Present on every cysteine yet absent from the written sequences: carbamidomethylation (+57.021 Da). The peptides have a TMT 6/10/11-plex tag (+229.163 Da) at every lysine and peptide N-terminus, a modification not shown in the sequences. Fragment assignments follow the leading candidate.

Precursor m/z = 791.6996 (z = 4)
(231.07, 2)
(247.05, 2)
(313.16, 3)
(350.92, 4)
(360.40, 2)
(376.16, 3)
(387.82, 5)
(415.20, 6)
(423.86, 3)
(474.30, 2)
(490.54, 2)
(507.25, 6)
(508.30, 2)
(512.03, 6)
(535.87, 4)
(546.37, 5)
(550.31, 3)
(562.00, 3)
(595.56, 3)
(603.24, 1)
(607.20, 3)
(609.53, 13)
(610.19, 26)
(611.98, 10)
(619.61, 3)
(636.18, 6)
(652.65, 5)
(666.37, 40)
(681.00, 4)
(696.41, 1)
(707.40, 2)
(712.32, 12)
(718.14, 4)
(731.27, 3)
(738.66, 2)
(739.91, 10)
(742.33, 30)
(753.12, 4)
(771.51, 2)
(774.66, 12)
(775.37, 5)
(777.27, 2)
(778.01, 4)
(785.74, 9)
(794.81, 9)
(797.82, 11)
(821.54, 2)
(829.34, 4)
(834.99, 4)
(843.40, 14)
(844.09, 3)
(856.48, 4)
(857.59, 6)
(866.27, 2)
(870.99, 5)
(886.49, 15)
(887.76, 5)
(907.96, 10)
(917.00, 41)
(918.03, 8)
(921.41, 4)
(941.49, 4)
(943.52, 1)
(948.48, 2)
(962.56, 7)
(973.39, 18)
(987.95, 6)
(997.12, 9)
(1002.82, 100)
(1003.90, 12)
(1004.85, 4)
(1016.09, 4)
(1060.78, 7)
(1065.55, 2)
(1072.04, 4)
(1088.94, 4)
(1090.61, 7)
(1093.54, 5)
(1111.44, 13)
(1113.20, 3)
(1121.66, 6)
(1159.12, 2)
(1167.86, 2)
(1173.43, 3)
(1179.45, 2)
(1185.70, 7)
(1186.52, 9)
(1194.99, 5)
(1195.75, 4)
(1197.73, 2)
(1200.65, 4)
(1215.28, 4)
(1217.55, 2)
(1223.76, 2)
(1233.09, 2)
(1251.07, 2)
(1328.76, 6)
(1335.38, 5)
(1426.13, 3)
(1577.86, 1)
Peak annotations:
- y1+ +K, 376.16
- y2+ +M, 507.25
- y8++, 712.32
- y9++ +F, 785.74
- y10++ +D, 843.40
- y11++ +F, 917.00
- y11+++, 611.98
- y12++ +I, 973.39
- y14++ +FQ, 1111.44
- b5+, 1090.61
- b6++ +Q, 610.19
- b7++ +I, 666.37
- b8++ +F, 739.91
- b9++ +D, 797.82
- b10++ +F, 870.99
- b16+++, 886.49
- y11-H2O++, 907.96
- b14-H2O+++ or b14-NH3+++, 794.81
- y2+ isotope, 508.30
Proposed peptide: IKENFQIFDFSLTKEEMK
Posterior probability: 0.99
Could also be: -
Modified residues: only the fixed ones; Formula: C135[13C]16H239N27[15N]4O39S; Monoisotopic mass: 3162.7810 Da; Mass error: -3.7 ppm; Share of listed intensity explained: 37%; Cleavages seen: 9 of 17; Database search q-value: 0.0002; From protein: Aldo-keto reductase family 1 member D1 (Akr1d1, P31210); Location: 280-297; Neutral mass: 3162.769 Da

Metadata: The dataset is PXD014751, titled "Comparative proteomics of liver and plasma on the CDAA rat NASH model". The sample material stems from Rattus norvegicus. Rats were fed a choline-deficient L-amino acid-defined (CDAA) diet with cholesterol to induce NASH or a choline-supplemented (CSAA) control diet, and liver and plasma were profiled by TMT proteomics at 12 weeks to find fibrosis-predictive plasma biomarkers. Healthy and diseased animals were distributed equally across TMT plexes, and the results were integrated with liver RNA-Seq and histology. Conditions of this sample: strain: Han Wistar (RjHan:WI); time: 12 weeks on diet; diet: CDAA and CSAA animals mixed in one TMT plex. The protease used was trypsin. The spectra come from Orbitrap Fusion Lumos, and fragmentation was by CID. Low-resolution MS/MS; allow 0.5 m/z on fragment masses.